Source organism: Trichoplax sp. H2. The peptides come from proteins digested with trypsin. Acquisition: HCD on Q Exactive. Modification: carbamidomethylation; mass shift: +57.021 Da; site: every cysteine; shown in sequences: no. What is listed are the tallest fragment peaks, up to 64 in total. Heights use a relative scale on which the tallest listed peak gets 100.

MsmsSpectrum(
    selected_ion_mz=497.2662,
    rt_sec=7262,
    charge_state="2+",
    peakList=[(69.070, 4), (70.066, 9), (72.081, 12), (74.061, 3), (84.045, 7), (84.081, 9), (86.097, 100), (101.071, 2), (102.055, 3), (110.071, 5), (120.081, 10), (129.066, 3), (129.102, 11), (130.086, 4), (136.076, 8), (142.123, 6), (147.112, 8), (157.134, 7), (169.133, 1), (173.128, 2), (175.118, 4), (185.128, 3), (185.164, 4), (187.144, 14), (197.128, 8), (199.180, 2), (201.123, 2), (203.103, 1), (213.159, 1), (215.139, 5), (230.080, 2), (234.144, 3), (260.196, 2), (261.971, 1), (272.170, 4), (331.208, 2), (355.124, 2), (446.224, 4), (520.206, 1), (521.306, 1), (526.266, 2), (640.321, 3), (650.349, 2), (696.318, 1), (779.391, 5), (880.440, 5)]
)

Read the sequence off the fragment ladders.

The precursor ion at m/z 497.2662 carries charge 2+, so its neutral mass is 992.518 Da.

y fragments, read from the C-terminus, starting with one water and one proton (19.018):
y1 147.112: +128.094 = K
y2 260.196: +113.084 = L/I
y4 521.306: +261.110 = possibly F + N
y5 650.349: +129.043 = E
y6 779.391: +129.042 = E
y7 880.440: +101.049 = T
Beyond the last y ion, up to the whole peptide (MH+): 113.09 = L/I

Result: LTEE(261.110 Da)LK, incomplete where a mass is shown. Read L as L or I.

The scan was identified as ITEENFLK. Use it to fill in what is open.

261.110 = NF (calculated 261.111)
Calculated mass 992.518 Da; observed 992.518 Da.

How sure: high, 99%
Fragment assignments: 86.10: immonium L/I; 187.14: a2; 129.10: y1-H2O; 120.08: immonium F; 84.08: immonium K-NH3; 147.11: y1; 197.13: b2-H2O; 84.05: immonium E-H2O; 215.14: b2; 779.39: y6; 880.44: y7; 130.09: y1-NH3; 74.06: immonium T; 102.06: immonium E; 650.35: y5; 260.20: y2; 520.21: int EENF; 521.31: y4